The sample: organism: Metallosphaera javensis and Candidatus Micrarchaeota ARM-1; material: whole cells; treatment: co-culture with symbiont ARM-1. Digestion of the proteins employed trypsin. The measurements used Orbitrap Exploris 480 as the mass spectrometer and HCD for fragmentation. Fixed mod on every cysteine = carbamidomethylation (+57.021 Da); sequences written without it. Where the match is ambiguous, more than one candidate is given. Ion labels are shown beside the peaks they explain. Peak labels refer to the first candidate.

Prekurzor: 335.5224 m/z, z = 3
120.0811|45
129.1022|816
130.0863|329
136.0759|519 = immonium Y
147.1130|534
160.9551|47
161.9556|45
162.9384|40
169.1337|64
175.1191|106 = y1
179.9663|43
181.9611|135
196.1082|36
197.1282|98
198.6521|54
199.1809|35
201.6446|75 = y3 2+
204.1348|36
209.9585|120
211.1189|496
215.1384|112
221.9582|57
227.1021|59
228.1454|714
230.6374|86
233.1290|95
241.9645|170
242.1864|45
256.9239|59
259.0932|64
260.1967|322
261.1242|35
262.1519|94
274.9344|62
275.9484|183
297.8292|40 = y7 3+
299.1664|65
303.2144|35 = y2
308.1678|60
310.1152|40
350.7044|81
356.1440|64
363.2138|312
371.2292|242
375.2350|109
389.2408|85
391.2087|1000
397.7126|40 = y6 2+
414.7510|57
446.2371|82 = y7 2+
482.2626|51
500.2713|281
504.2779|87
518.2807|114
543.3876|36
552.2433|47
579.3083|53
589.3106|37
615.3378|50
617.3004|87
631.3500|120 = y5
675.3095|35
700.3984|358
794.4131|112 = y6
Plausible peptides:
* LPYNDVKR, probability 0.90
Modified residues: none
Precursor error: +0.3 ppm
Intensity explained: 12%
Order not shown by the fragments: N4-D5